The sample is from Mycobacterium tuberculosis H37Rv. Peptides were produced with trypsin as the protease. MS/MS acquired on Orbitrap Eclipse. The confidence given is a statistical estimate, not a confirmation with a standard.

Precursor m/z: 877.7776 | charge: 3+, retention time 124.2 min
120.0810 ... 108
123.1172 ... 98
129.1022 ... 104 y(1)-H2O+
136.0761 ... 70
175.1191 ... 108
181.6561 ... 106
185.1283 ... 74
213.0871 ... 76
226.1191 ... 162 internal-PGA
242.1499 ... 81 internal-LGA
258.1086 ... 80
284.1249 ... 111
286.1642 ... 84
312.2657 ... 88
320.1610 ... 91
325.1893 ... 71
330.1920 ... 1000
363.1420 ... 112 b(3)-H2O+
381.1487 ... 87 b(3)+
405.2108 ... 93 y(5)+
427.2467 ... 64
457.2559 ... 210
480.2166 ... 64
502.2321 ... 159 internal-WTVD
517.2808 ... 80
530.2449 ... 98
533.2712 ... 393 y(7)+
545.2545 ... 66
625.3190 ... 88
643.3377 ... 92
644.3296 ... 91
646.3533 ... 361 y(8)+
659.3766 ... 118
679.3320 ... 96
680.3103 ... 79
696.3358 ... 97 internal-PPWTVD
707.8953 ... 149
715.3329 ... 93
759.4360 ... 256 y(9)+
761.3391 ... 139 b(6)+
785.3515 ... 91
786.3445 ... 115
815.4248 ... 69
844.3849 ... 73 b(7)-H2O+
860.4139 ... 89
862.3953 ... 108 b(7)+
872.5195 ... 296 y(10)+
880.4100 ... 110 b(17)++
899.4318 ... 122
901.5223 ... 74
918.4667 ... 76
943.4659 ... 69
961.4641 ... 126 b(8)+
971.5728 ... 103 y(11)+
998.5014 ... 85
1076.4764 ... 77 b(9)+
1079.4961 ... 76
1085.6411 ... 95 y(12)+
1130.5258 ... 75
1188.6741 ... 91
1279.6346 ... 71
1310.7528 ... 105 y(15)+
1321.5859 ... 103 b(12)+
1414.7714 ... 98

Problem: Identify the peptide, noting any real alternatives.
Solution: HDQPPWTVDTSGPGANVLILGAGGSGK
Estimated probability: 0.99

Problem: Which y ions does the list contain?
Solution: y5, y7, y8, y9, y10, y11, y12 and y15.

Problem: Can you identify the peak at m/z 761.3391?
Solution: m/z 761.3391 is due to b(6)+, that is, the first 6 residues (HDQPPW), charge 1+.